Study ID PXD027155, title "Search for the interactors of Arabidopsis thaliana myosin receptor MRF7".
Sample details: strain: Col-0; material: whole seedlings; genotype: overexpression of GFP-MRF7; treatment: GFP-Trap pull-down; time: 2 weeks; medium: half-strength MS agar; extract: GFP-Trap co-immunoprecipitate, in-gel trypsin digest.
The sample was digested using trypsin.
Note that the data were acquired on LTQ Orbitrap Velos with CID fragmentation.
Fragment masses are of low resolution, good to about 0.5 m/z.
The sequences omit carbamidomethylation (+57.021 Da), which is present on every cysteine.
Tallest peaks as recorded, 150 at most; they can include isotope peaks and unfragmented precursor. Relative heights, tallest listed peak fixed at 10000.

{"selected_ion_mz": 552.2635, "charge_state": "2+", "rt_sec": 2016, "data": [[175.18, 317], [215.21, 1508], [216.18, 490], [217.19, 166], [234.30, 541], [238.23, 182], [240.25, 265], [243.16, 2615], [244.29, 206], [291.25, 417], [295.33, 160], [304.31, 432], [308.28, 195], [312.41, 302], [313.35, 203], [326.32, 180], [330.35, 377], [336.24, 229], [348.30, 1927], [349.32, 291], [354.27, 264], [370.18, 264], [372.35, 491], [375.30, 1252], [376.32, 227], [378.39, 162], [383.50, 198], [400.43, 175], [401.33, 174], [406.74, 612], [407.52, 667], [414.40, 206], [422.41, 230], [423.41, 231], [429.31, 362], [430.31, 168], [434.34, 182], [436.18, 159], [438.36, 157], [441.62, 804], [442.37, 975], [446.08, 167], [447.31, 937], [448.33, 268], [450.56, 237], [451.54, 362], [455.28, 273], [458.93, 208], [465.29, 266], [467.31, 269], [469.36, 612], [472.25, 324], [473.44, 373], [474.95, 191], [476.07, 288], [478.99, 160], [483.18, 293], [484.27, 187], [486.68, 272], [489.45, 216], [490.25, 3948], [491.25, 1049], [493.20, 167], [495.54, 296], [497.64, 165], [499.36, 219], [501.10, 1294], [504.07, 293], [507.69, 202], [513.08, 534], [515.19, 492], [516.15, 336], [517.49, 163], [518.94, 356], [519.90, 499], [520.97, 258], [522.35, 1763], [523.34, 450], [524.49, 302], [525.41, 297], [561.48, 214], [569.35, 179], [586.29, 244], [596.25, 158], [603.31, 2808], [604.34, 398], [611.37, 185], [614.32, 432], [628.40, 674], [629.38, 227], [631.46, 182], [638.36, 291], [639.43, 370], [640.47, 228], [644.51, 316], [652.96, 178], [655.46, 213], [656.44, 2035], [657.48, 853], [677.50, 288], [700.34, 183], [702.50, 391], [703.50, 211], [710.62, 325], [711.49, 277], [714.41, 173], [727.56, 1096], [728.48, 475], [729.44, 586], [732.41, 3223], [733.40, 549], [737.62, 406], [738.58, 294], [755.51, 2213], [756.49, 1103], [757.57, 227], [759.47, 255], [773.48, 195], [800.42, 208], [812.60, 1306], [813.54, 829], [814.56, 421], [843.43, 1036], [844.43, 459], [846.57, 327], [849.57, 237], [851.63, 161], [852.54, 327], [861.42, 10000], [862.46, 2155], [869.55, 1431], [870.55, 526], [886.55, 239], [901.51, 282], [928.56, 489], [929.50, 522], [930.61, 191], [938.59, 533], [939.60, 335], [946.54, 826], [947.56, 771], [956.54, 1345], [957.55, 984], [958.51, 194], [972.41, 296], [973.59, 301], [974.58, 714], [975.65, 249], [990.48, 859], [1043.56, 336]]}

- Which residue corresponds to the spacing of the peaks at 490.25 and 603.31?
  That is a gap of 113.06, so it matches leucine or isoleucine (L/I) (residue mass 113.08).

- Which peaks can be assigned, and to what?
  175.18 = y1, 375.30 = y3, 490.25 = y4, 603.31 = y5, 732.41 = y6, 861.42 = y7, 990.48 = y8, 243.16 = b2, 501.10 = b4, 614.32 = b5, 729.44 = b6, 800.42 = b7, 929.50 = b8, 472.25 = y4-H2O, 843.43 = y7-H2O, 972.41 = y8-H2O, 354.27 = b3-H2O, 215.21 = a2, 376.32 = y3 M+1, 491.25 = y4 M+1, 604.34 = y5 M+1, 733.40 = y6 M+1, 862.46 = y7 M+1, 930.61 = b8 M+1

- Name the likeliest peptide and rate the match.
    LEEELDAER: very strong

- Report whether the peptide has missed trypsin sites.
  Count: 0.